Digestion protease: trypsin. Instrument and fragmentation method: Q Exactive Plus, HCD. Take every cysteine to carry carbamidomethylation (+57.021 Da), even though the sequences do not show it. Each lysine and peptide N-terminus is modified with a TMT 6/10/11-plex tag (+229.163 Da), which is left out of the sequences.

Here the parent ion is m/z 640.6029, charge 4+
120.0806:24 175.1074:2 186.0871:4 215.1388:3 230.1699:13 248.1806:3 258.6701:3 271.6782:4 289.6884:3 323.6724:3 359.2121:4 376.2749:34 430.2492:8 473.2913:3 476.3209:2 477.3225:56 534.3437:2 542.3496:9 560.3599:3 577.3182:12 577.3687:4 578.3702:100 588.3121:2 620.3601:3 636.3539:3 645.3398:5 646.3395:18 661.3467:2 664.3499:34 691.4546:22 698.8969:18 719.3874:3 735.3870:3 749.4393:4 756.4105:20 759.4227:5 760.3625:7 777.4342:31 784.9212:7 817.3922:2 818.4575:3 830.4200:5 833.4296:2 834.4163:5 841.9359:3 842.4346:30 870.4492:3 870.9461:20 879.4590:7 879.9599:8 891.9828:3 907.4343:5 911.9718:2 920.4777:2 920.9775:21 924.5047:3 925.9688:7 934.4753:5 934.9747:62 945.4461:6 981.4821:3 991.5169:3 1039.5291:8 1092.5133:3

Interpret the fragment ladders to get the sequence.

Precursor at m/z 640.6029 and 4+, hence neutral mass 2558.382 Da.

y series, read from the C-terminus, beginning at water plus a proton (19.018):
y1 376.2749: +357.2571 = K(+229.16)
y2 477.3225: +101.0476 = T
y3 578.3702: +101.0477 = T
y4 691.4546: +113.0844 = L/I
From the last y ion up to MH+: 1867.94 = an unresolved gap

Starting from a proton (1.007), the b series reads from the N-terminus:
b1 359.2121: +358.2048 = E with the terminal +229.16
b2 430.2492: +71.0371 = A
b3 577.3182: +147.0690 = F
b4 664.3499: +87.0317 = S
b5 777.4342: +113.0843 = L/I
b6 924.5047: +147.0705 = F
b7 1039.5291: +115.0244 = D

The complement of y 691.4546 lies 829.41 from b 1039.5291: an unresolved gap

Partial sequence: EAFSLFD[gap 829.41]LTTK. Any L could be I.

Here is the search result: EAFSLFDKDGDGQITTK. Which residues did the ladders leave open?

K(+229.16)DGDGQ accounts for the 829.41 gap (calc. 829.413).
The whole peptide comes to 2558.384 Da, against 2558.382 measured.

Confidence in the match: firm
Annotation: 120.0806 = F immonium, 186.0871 = int(GQ), 215.1388 = int(IT), 230.1699 = cleaved tag, 289.6884 = y3++, 359.2121 = b1, 376.2749 = y1, 430.2492 = b2, 473.2913 = int(DK), 477.3225 = y2, 560.3599 = y3-H2O, 577.3182 = b3, 578.3702 = y3, 620.3601 = int(FDK), 636.3539 = a4, 645.3398 = int(DKDG), 646.3395 = b4-H2O, 664.3499 = b4, 691.4546 = y4, 698.8969 = b8++, 735.3870 = int(FDKD), 749.4393 = a5, 756.4105 = b9++, 759.4227 = b5-H2O, 777.4342 = b5, 784.9212 = b10++, 818.4575 = y11++, 833.4296 = b11-H2O++, 842.4346 = b11++, 870.9461 = b12++, 891.9828 = y12++, 924.5047 = b6, 925.9688 = b13-H2O++, 934.9747 = b13++, 991.5169 = b14++, 1039.5291 = b7